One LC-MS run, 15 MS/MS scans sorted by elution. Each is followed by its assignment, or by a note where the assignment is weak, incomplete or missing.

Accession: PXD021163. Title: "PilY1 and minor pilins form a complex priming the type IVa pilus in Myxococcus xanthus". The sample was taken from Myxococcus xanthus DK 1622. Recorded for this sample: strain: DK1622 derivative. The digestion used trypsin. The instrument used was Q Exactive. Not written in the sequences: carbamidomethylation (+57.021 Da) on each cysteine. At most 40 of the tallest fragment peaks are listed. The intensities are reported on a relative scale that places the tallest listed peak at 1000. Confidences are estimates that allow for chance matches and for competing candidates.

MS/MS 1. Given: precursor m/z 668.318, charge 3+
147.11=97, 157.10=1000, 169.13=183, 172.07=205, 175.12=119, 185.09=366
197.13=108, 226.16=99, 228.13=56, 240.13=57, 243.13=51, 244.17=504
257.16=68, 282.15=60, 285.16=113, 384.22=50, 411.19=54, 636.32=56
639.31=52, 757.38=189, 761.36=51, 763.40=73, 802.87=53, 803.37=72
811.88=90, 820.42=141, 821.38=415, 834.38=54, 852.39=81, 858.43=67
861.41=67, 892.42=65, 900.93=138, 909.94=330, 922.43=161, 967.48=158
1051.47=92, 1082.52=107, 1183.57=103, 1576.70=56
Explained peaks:
- 157.10: a2
- 244.17: y2
- 821.38: b8
- 185.09: b2
- 909.94: y17 2+
- 169.13: int PV-CO
- 922.43: b9
- 967.48: y9
- 820.42: y8
- 900.93: y17-H2O 2+
- 197.13: int PV
- 226.16: y2-H2O
- 147.11: y1
- 811.88: y15 2+
- 763.40: y7
- 803.37: b8-H2O
- 861.41: y16 2+
- 282.15: b3
- 411.19: b8 2+
- 802.87: y15-H2O 2+
- 639.31: y18 3+
- 384.22: y4-H2O
Interpretation: SPPVTN[Deamidated]SHTNFGPYTGTPK
Probability: 60%
Alternatives: SPPVTNSHTN[Deamidated]FGPYTGTPK - 30%
The fragments leave the site open.

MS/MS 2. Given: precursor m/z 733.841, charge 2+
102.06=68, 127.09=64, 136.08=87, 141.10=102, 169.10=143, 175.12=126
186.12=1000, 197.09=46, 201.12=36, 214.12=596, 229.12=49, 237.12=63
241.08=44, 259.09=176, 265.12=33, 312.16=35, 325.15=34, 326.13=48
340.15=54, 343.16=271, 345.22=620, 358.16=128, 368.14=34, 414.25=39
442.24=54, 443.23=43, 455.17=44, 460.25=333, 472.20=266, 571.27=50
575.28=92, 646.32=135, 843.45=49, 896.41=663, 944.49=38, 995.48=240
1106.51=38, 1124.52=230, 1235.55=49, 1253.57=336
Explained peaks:
- 186.12: a2
- 896.41: y8
- 345.22: y3
- 214.12: b2
- 1253.57: y11
- 460.25: y4
- 343.16: b3
- 472.20: b4
- 995.48: y9
- 1124.52: y10
- 259.09: int EE
- 646.32: y6
- 358.16: int VEE
- 175.12: y1
- 575.28: y5
- 136.08: Y immonium
- 102.06: E immonium
- 442.24: y4-H2O
- 340.15: int VEE-H2O
- 571.27: b5
- 1235.55: y11-H2O
- 229.12: int VE
- 326.13: b3-NH3
- 197.09: b2-NH3
- 241.08: int EE-H2O
- 455.17: b4-NH3
- 443.23: y4-NH3
- 1106.51: y10-H2O
- 201.12: int VE-CO
- 325.15: b3-H2O
Interpretation: NVEEVYSADN[Deamidated]GLR
Probability: 99%
Alternatives: nothing close

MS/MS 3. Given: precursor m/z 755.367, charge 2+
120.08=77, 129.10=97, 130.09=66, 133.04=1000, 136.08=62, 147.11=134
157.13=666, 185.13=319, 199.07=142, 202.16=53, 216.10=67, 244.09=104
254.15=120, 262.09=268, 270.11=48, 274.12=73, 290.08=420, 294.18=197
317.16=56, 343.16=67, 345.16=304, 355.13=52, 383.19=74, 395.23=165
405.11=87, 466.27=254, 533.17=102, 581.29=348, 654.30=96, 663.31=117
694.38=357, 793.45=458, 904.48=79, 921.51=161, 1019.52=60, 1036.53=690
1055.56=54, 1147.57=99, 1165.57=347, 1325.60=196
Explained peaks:
- 133.04: C(cam) immonium
- 1036.53: y9
- 157.13: a2
- 793.45: y7
- 290.08: int CE
- 694.38: y6
- 581.29: y5
- 1165.57: y10
- 185.13: b2
- 345.16: b3
- 262.09: int CE-CO
- 466.27: y4
- 294.18: y2
- 1325.60: y11
- 395.23: y3
- 921.51: y8
- 147.11: y1
- 663.31: y11 2+
- 244.09: int N[Deamidated]Q
- 533.17: int CEN[Deamidated]Q
- 1147.57: y10-H2O
- 129.10: y1-H2O
- 654.30: y11-H2O 2+
- 405.11: int CEN[Deamidated]
- 904.48: y8-NH3
- 120.08: F immonium
- 274.12: int LC
- 343.16: int N[Deamidated]QV
- 216.10: int N[Deamidated]Q-CO
- 130.09: y1-NH3
- 317.16: a3
Interpretation: ALCEN[Deamidated]QVIDATFK
Probability: 99%
Alternatives: nothing close

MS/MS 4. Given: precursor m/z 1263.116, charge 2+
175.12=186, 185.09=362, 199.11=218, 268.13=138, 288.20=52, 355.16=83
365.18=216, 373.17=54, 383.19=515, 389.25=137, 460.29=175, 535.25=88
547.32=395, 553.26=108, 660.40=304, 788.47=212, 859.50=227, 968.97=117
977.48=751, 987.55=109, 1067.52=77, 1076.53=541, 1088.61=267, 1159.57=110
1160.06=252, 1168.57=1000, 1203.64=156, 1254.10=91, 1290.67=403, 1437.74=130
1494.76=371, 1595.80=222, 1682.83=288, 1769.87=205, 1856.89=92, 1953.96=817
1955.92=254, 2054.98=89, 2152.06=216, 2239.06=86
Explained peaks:
- 1168.57: y23 2+
- 1953.96: y19
- 977.48: y19 2+
- 1076.53: y21 2+
- 383.19: int TPSP
- 1290.67: y12
- 547.32: y5
- 1494.76: y14
- 185.09: int PS
- 660.40: y6
- 1682.83: y16
- 1088.61: y10
- 1160.06: y23-NH3 2+
- 859.50: y8
- 1595.80: y15
- 199.11: int TP
- 2152.06: y21
- 788.47: y7
- 1769.87: y17
- 175.12: y1
- 460.29: y4
- 1203.64: y11
- 268.13: b3-H2O
- 389.25: y3
- 1437.74: y13
- 968.97: y19-NH3 2+
- 1159.57: y23-H2O 2+
- 987.55: y9
- 553.26: b6-H2O
- 1856.89: y18
- 1254.10: precursor-NH3 2+
- 2054.98: y20
- 2239.06: y22
- 355.16: b4-H2O
- 1067.52: y21-H2O 2+
- 373.17: b4
- 288.20: y2
Interpretation: STPSPTPSSSTGFSDTQAQLSATLR picked at isotope +1
Probability: 99%
Alternatives: nothing close

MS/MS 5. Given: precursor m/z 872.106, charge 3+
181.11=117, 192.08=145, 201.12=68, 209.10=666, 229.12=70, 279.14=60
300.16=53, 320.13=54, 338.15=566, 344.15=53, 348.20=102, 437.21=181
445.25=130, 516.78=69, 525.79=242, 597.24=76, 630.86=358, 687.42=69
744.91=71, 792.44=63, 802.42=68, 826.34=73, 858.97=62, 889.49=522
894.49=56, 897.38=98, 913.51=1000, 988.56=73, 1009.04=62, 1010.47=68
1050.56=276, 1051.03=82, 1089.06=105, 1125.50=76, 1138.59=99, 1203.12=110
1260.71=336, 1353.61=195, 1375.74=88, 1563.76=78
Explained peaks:
- 913.51: y8
- 209.10: b2
- 338.15: b3
- 630.86: y11 2+
- 1260.71: y11
- 1050.56: y9
- 525.79: y9 2+
- 1353.61: b12
- 437.21: b4
- 181.11: a2
- 1203.12: y21 2+
- 1089.06: y19 2+
- 348.20: int PIH
- 1138.59: y20 2+
- 897.38: b8
- 1375.74: y12
- 1563.76: b14
- 1125.50: b10
- 597.24: b5
- 826.34: b7
- 744.91: y13 2+
- 229.12: int EV
- 687.42: y6
- 516.78: y9-H2O 2+
- 1010.47: b9
- 201.12: int EV-CO
- 1009.04: y18 2+
- 858.97: y15 2+
- 894.49: y16 2+
- 320.13: b3-H2O
- 344.15: int DLD
- 300.16: int ALD
Interpretation: AHEVCTQALDLDPIHPEANTLIR picked at isotope +1
Probability: 99%
Alternatives: nothing close

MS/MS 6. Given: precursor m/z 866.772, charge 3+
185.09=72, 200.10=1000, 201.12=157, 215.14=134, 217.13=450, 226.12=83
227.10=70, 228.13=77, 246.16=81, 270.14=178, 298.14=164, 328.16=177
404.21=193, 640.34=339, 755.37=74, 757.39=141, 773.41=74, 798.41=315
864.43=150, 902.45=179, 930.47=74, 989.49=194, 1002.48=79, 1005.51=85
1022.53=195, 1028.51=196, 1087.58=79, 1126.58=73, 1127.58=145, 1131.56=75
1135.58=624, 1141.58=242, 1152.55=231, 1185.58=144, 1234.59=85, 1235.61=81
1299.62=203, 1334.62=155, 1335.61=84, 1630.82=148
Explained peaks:
- 200.10: b3
- 1135.58: y21 2+
- 640.34: y6
- 1022.53: y19 2+
- 404.21: y4
- 328.16: b4
- 298.14: int PEA
- 201.12: y2-NH3
- 1334.62: y12
- 215.14: int LT
- 226.12: int QP
- 755.37: y7
- 930.47: y17 2+
- 1126.58: y21-H2O 2+
- 227.10: int PE
Interpretation: GAAQPEALDAILLTHGHFDHVGEAK picked at isotope +1
Probability: 85%
Alternatives: something unlisted - 15%

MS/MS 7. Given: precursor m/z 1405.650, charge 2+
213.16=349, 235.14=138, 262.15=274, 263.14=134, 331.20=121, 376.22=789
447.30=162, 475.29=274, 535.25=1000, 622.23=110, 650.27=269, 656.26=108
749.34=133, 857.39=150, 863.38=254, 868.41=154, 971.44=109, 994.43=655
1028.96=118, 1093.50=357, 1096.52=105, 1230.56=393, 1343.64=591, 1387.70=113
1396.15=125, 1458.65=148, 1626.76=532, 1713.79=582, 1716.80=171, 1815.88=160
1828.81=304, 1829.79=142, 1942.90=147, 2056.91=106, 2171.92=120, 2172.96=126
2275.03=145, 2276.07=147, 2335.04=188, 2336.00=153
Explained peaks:
- 535.25: y5
- 376.22: b3
- 994.43: y9
- 1343.64: y12
- 1713.79: y16
- 1626.76: y15
- 1230.56: y11
- 1093.50: y10
- 213.16: b2
- 1828.81: y17
- 262.15: y2
- 475.29: b4
- 650.27: y6
- 863.38: y8
- 2335.04: y21
- 1716.80: b15
- 447.30: a4
- 1815.88: b16
- 868.41: b7
- 857.39: y16 2+
- 1458.65: y13
- 2275.03: b20
- 235.14: int VY-CO
- 263.14: int VY
- 749.34: y7
- 1396.15: precursor-H2O 2+
- 2171.92: y20
- 1028.96: y19 2+
- 971.44: y18 2+
- 2056.91: y19
- 1096.52: b9
Interpretation: IVYVYDDLDSPADLHVMNVDGSESR picked at isotope +1
Probability: 50%
Alternatives: LVYVYDDLDSPADLHVMNVDGSESR picked at isotope +1 - 50%
These differ only by I and L, which have the same mass.

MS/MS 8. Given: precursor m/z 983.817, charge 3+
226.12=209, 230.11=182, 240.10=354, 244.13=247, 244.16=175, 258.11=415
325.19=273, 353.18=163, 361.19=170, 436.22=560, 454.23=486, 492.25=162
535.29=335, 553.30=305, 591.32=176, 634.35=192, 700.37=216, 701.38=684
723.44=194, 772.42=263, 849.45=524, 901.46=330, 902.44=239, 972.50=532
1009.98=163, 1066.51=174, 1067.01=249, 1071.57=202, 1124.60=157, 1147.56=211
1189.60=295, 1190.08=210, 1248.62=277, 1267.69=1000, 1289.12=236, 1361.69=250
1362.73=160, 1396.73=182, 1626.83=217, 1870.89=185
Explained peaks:
- 1267.69: y12
- 701.38: y6
- 972.50: y9
- 454.23: b4-H2O
- 258.11: b2
- 240.10: b2-H2O
- 901.46: y8
- 553.30: b5-H2O
- 772.42: y7
- 1067.01: y19 2+
- 1626.83: y15
- 700.37: b6-H2O
- 1190.08: y21 2+
- 1071.57: y10
- 634.35: y12 2+
- 1870.89: y17
- 1396.73: y13
- 230.11: a2
- 353.18: b3-H2O
Interpretation: EQLTVFVN[Deamidated]FDETEEPVVAEAPKEEAK
Probability: 40%
Alternatives: EQLTVFVNFDETEEPVVAEAPKEEAK picked at isotope +1 - 35%; something unlisted - 25%
The extra dalton could be deamidation or an isotope peak.

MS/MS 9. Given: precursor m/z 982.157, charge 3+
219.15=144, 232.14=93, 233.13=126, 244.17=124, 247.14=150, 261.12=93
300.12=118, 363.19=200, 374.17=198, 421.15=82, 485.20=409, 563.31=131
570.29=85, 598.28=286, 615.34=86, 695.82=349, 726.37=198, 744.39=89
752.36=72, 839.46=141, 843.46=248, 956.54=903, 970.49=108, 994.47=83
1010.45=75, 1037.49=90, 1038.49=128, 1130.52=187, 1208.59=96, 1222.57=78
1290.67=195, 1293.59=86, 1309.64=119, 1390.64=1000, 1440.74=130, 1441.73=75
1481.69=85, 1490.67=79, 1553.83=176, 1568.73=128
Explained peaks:
- 1390.64: y11
- 956.54: b10
- 485.20: int PSDGQ
- 695.82: y11 2+
- 598.28: int PSDGQL
- 843.46: b9
- 363.19: y3
- 726.37: y6
- 1130.52: y9
- 1553.83: b16
- 839.46: y7
- 563.31: y5
- 1440.74: b15
- 233.13: int PY-CO
- 300.12: int PSD
- 970.49: y8
- 261.12: int PY
- 744.39: b8
- 615.34: b7
- 1293.59: y10
- 994.47: y17 2+
- 421.15: int PYC
- 752.36: y12 2+
Interpretation: KTGGATVEVIPSDGQLPYCMLYTVSEK picked at isotope +1
Probability: 99%
Alternatives: nothing close

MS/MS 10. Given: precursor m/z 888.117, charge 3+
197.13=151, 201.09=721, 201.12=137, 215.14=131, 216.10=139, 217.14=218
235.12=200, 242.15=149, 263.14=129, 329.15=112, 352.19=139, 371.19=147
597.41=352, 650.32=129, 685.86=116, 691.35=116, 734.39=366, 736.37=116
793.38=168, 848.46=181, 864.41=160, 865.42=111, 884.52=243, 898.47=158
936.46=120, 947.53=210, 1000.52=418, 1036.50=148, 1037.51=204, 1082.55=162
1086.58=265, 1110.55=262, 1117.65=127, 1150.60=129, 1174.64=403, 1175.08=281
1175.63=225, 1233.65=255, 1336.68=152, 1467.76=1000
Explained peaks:
- 1467.76: y13
- 201.09: b2
- 1000.52: y18 2+
- 734.39: y13 2+
- 597.41: y5
- 1086.58: y10
- 1110.55: y20 2+
- 1233.65: y11
- 884.52: y8
- 235.12: int PH
- 898.47: y16 2+
- 197.13: int PV
- 242.15: int QL
- 371.19: b4
- 216.10: int SQ
- 685.86: y12 2+
Interpretation: AELGAGYGFSQLPHFSDSAEPVLLR picked at isotope +1
Probability: 90%
Alternatives: nothing close

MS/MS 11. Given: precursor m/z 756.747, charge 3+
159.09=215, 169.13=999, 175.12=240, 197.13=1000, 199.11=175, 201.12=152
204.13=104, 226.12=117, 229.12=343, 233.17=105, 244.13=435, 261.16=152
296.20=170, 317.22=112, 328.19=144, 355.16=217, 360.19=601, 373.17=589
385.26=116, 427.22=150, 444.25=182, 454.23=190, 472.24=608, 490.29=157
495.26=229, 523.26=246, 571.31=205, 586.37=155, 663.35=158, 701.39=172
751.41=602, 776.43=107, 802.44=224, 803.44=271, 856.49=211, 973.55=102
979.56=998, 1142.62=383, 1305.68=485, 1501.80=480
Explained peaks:
- 197.13: int VP
- 169.13: int VP-CO
- 979.56: y9
- 472.24: b5
- 751.41: y13 2+
- 360.19: int PVY
- 373.17: b4
- 1305.68: y11
- 1501.80: y13
- 244.13: b3
- 1142.62: y10
- 229.12: int VE
- 523.26: int PVYY
- 355.16: b4-H2O
- 571.31: b6
- 454.23: b5-H2O
- 444.25: a5
- 296.20: int VVP
- 663.35: int PDVTHI
- 490.29: y9 2+
- 201.12: int VT
- 328.19: int VEV
- 226.12: b3-H2O
- 317.22: y3
- 204.13: y2
Interpretation: SGVEVVPVPVYYPDVTHILGK
Probability: 99%
Alternatives: nothing close

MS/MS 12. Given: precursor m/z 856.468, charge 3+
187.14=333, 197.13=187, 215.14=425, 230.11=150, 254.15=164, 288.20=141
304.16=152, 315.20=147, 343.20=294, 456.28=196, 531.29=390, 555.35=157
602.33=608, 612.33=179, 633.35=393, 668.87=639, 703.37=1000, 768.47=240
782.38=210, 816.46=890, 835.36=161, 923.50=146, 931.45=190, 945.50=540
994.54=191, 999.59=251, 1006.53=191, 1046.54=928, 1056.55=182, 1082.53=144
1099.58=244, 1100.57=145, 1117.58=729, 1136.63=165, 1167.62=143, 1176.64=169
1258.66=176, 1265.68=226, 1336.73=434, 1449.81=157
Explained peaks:
- 703.37: y6
- 1046.54: y9
- 816.46: y7
- 1117.58: y10
- 668.87: b14 2+
- 602.33: y5
- 945.50: y8
- 1336.73: b14
- 215.14: b2
- 633.35: b13 2+
- 531.29: y4
- 187.14: a2
- 343.20: b4
- 1099.58: y10-H2O
- 768.47: b8
- 1265.68: b13
- 456.28: b5
- 1006.53: y19 2+
- 197.13: b2-H2O
- 1176.64: y23 2+
- 254.15: b3-H2O
- 555.35: b6
- 1449.81: b15
- 304.16: y2
- 230.11: int TGA
- 315.20: a4
- 923.50: b19-H2O 2+
- 1167.62: y23-H2O 2+
Interpretation: LTGALVGRPEAAEALATELTANLER picked at isotope +1
Probability: 99%
Alternatives: nothing close

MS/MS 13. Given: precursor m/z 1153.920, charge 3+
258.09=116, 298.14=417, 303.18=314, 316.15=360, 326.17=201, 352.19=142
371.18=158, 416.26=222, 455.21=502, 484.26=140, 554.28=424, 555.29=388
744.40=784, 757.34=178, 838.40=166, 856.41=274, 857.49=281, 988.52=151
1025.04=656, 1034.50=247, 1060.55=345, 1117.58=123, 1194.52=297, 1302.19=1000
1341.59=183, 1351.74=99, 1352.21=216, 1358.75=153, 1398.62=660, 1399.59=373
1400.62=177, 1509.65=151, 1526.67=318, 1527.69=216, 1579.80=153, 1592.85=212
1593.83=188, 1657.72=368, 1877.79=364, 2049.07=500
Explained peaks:
- 1302.19: y26 2+
- 744.40: y8
- 1025.04: y21 2+
- 455.21: int PDLE
- 2049.07: y21
- 554.28: int PDLEV
- 1060.55: y22 2+
- 303.18: y3
- 857.49: y9
- 856.41: b8
- 1592.85: y16
- 326.17: int PDL
- 757.34: b7
- 838.40: b8-H2O
- 371.18: int PCL
- 1358.75: y14
- 988.52: y10
- 484.26: int PCLL
- 258.09: int PC
Interpretation: SSQPDLEVPCLLAPQGSSPHGSLLMLPSGISAGR picked at isotope +1
Probability: 90%
Alternatives: nothing close

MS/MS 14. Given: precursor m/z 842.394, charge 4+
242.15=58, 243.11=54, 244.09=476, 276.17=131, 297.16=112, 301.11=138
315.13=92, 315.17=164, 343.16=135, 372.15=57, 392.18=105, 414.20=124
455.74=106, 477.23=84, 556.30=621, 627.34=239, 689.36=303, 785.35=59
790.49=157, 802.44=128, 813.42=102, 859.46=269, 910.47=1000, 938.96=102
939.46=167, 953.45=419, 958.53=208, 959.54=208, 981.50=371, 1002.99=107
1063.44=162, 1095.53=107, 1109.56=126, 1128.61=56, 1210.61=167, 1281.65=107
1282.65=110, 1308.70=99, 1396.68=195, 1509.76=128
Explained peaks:
- 910.47: y7
- 556.30: y4
- 244.09: b3
- 981.50: y8
- 627.34: y5
- 1396.68: y12
- 1210.61: y10
- 939.46: y16 2+ M+1
- 315.17: a4
- 1063.44: b11
- 301.11: int AND
- 343.16: b4
- 1509.76: y13
- 1109.56: y9
- 414.20: b5
- 297.16: int QAP
- 1282.65: y11 M+1
- 1095.53: y20 2+
- 1281.65: y11
- 1002.99: y18 2+
- 455.74: y7 2+
- 392.18: int YDL
- 813.42: y6
- 938.96: y16 2+
- 785.35: b9
- 242.15: int AVA
- 372.15: int ANDA
- 243.11: int GQG
Interpretation: GDAVANDAAYDLGQGAGFYLDATQAPWAPHFR picked at isotope +1
Probability: 98%
Alternatives: nothing close

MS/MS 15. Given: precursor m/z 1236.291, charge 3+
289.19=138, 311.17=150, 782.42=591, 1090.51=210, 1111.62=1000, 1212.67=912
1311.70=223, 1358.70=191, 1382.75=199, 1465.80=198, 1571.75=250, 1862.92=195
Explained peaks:
- 1111.62: y10
- 1212.67: y11
- 782.42: b7
- 1311.70: y12
- 1382.75: y13
- 1862.92: b16
- 289.19: y3
Interpretation: FVDLHGLPDSYLQN[Deamidated]YVQSVM[Oxidation]AVTPEQVQQLAAK picked at isotope +1
Probability: 30%
Alternatives: FVDLHGLPDSYLQNYVQSVM[Oxidation]AVTPEQVQQLAAK picked at isotope +2 - 20%; FVDLHGLPDSYLQ[Deamidated]NYVQSVM[Oxidation]AVTPEQVQQLAAK picked at isotope +1 - 5%; something unlisted - 45%
The extra dalton could be deamidation or an isotope peak.